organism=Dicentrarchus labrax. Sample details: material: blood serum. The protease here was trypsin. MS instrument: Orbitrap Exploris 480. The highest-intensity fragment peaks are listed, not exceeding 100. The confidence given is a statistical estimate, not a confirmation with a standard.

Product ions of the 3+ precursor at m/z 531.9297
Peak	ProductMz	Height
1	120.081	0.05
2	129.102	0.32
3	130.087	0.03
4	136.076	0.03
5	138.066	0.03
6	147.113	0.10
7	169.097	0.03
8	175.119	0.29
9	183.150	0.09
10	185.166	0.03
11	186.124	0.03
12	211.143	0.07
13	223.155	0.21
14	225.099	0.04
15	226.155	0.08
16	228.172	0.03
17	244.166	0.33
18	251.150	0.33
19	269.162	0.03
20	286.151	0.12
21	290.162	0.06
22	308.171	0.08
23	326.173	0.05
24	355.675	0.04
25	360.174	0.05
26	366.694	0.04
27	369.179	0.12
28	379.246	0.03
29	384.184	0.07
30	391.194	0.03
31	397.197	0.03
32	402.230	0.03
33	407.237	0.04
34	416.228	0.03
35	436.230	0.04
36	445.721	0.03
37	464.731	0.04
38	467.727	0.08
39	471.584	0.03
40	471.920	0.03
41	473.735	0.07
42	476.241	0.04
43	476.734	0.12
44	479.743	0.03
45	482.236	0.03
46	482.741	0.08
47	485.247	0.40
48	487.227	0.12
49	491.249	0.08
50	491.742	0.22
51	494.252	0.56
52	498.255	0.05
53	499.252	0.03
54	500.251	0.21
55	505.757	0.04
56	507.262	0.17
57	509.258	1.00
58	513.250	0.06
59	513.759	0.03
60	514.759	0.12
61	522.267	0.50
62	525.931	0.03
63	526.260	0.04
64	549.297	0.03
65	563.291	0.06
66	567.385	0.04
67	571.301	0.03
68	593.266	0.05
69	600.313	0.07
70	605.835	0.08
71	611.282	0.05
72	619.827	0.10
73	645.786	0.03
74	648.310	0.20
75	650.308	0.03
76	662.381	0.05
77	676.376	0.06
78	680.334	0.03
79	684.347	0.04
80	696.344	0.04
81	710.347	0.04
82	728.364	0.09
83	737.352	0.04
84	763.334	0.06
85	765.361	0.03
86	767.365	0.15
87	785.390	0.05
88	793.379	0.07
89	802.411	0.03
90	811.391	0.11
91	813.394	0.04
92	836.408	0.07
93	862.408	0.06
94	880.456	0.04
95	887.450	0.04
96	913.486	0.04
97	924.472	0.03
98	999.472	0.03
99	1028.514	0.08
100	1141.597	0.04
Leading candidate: HSEKIHVDPDNFR, 0.50; or HSEKLHVDPDNFR, 0.50
I/L variants: identical fragment masses.
Peaks accounted for (first sequence): 175.119 -> y1, 436.230 -> y3, 648.310 -> y5, 763.334 -> y6, 862.408 -> y7, 999.472 -> y8, 225.099 -> b2, 482.236 -> b4, 366.694 -> b6 2+, 416.228 -> b7 2+, 473.735 -> b8 2+, 522.267 -> b9 2+, 464.731 -> b8-H2O 2+, 513.759 -> b9-NH3 2+, 525.931 -> prec-H2O 3+, 526.260 -> prec-NH3 3+, 120.081 -> immonium F
Probable co-eluting peptide: SRQDIQGKDPIIPK, 3+, precursor 532.30. Ions: 147.113 -> y1, 244.166 -> y2, 487.227 -> b4, 567.385 -> y5, 600.313 -> b5, 728.364 -> b6, 785.390 -> b7, 913.486 -> b8, 1028.514 -> b9